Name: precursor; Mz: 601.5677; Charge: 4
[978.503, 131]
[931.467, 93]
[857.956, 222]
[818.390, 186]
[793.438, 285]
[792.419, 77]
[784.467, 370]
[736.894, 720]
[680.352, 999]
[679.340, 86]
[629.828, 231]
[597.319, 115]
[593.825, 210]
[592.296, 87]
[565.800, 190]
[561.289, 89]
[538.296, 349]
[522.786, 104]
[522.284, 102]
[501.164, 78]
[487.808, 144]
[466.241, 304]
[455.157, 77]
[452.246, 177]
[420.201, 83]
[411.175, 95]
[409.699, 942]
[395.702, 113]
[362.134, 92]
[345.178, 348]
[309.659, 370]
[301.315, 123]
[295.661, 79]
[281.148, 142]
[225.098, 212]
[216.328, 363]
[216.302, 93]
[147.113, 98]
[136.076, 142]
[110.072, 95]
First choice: ARVD(-h2o)HGAEIITQSPSRSSVASPR - speculative, 35%
Measured neutral mass: 2402.242 Da
Assignments: y10++ at 522.284, y11++ at 565.800, y12++ at 629.828, y13++ at 680.352, y14++ at 736.894, y15++ at 793.438, y16++ at 857.956, b5 at 561.289, b5++ at 281.148, b6++ at 309.659, b7++ at 345.178, b8 at 818.390, b8++ at 409.699, b9 at 931.467, b9++ at 466.241, b10++ at 522.786, b19-H2O++ at 978.503, Imm-H at 110.072

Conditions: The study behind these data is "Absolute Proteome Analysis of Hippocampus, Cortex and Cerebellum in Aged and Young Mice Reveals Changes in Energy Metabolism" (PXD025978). The sample analysed here came from Mus musculus. Conditions of this sample: strain: C57BL/10J; extract: SDS lysate, MED FASP LysC and trypsin digest. The sample was digested using trypsin. Setup: Q Exactive HF, HCD.